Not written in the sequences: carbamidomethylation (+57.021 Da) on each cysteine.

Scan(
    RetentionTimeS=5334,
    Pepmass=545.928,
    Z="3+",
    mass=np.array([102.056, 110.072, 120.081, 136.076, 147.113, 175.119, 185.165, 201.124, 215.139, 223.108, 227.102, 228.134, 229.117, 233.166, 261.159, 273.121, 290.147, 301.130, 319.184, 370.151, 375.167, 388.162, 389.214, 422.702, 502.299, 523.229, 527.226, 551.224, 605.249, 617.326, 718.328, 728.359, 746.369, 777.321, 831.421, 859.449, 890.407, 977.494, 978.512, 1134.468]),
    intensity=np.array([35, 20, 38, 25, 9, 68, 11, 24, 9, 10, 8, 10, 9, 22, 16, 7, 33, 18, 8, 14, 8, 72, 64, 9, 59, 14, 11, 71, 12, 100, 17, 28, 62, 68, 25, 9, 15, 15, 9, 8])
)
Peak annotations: 175.12 [y1], 290.15 [y2], 389.21 [y3], 502.30 [y4], 617.33 [y5], 746.37 [y6], 859.45 [y7], 388.16 [b3], 551.22 [b4], 777.32 [b6], 890.41 [b7], 1134.47 [b9], 273.12 [y2-NH3], 728.36 [y6-H2O], 370.15 [b3-H2O], 223.11 [a2], 523.23 [a4], 201.12 [int. DL-CO], 227.10 [int. PE], 229.12 [int. DL], 301.13 [int. YH], 527.23 [int. HYPE], 102.06 [imm E], 110.07 [imm H], 136.08 [imm Y]
Top candidate: SYHYPEIEDLVDR
Chance of being right: 0.99
Modifications: none
Elemental formula: C73H106N18O25
Intensity explained: 80%
Bonds covered: 9 of 12
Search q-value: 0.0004
Precursor neutral mass: 1634.762 Da
Specificity: one end was not made by the enzyme
Order not fixed by the main ion series: S1-H3, P5-E6

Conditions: Proteins were proteolysed with trypsin. Ions fragmented via HCD.